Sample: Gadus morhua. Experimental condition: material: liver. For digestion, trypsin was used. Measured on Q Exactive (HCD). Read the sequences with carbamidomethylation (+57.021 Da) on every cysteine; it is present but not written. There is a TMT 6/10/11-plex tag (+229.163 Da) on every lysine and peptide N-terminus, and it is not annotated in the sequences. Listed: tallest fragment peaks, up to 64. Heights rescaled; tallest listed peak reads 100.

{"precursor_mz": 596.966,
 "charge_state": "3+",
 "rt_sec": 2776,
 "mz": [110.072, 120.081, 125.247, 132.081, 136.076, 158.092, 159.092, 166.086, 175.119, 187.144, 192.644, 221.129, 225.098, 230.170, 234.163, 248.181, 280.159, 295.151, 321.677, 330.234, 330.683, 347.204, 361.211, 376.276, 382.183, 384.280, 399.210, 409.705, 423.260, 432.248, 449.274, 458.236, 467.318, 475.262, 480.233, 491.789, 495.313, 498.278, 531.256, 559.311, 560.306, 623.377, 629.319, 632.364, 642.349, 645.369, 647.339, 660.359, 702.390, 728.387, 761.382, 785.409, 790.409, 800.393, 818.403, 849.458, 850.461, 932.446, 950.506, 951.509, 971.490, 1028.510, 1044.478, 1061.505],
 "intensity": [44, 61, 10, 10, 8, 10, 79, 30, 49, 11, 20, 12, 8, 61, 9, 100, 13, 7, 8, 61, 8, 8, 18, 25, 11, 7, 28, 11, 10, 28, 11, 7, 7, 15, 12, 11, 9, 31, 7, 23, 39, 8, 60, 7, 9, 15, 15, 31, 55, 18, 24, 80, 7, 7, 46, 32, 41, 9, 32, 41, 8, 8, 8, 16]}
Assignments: Imm-H (110.07), y1-NH3 (158.09), Imm-W (159.09), y1 (175.12), int. SH (225.10), cleaved tag (230.17), y2-NH3 (295.15), b1 (361.21), y3-NH3 (382.18), y3 (399.21), b2 (432.25), y4 (498.28), b3 (560.31), y5 (629.32), b4 (647.34), y6 (728.39), b5 (761.38), y7 (785.41), a6 (790.41), b6-H2O (800.39), b6 (818.40), y8 (971.49), y9 (1028.51), b8-NH3 (1044.48), b8 (1061.51)
Likeliest peptide: MAQSNGWGVMVSHR
P(correct): 99%
Runners-up: none in contention
Mods: only the fixed ones
Theoretical neutral mass: 1787.8762 Da
Explained intensity: 47%
Cleavages seen: 12 of 13
Protein match: phosphopyruvate hydratase (ENO1, A0A8C5BAC7)
Observed mass: 1787.876 Da
Residues whose order the peaks leave open: S12-H13